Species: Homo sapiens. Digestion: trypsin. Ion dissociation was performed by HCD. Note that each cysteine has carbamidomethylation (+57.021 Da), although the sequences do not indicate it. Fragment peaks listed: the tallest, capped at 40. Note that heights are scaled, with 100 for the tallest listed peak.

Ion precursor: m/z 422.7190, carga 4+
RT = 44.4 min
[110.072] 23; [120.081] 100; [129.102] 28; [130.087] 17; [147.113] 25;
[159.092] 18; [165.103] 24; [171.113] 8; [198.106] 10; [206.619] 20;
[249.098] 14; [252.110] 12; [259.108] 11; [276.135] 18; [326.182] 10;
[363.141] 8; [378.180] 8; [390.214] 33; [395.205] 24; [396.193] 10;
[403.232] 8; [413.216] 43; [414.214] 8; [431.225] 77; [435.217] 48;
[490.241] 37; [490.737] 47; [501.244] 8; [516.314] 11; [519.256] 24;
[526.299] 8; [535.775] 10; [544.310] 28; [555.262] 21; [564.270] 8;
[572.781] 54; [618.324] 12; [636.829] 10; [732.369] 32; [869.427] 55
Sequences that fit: {"KAGSSIFQHNVEGWK": "99%"}
Modified residues: none
Molecular formula: C76H114N22O22
Precursor mass error: -0.5 ppm
Explained intensity: 82%
Bonds covered: 8 of 14
Peak identities: immonium H at 110.072, b3-H2O 2+ at 120.081, y1-H2O at 129.102, y1-NH3 at 130.087, y1 at 147.113, immonium W at 159.092, int HN at 252.110, int FQ at 276.135, b4-H2O at 326.182, y3 at 390.214, a5 at 403.232, b5-H2O at 413.216, b5 at 431.225, y7 2+ at 435.217, y8-H2O 2+ at 490.241, y8-NH3 2+ at 490.737, y4-H2O at 501.244, a6 at 516.314, y4 at 519.256, b6-H2O at 526.299, b10 2+ at 535.775, b6 at 544.310, y9-NH3 2+ at 564.270, y9 2+ at 572.781, y5 at 618.324, y6 at 732.369, y7 at 869.427